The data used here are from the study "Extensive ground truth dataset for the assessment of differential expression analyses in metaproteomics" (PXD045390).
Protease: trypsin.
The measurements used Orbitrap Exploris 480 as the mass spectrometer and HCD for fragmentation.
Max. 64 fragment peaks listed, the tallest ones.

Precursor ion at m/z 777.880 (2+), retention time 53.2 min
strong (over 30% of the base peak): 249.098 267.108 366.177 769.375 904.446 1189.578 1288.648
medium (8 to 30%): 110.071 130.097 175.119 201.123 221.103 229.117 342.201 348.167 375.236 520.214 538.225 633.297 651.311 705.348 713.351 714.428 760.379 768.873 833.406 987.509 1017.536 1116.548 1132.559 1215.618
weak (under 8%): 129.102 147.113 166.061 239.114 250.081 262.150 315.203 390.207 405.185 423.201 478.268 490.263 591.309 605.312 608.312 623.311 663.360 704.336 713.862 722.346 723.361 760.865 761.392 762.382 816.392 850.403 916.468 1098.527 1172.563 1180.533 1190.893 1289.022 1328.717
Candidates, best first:
  EHVGDLAQNTDLSR	confident, 99%
Backbone bonds with an ion: 13 of 13; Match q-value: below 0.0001; Neutral mass: 1553.745 Da; Order not fixed by the main ion series: none
Fragment ions:
ion	m/z
y1	175.12
y2	262.15
y3	375.24
y4	490.26
y5	591.31
y6	705.35
y7	833.41
y8	904.45
y9	1017.54
y10	1132.56
y11	1189.58
y12	1288.65
y13^2+	713.35
b2	267.11
b3	366.18
b4	423.20
b5	538.23
b6	651.31
b7	722.35
b8	850.40
b11	1180.53
y7-17	816.39
y11-17	1172.56
b2-18	249.10
b3-18	348.17
b4-18	405.19
b5-18	520.21
b6-18	633.30
b7-18	704.34
a2	239.11
a6	623.31
prec-18^2+	768.87
prec-17^2+	769.38
LS internal	201.12
DL internal	229.12
imm. H	110.07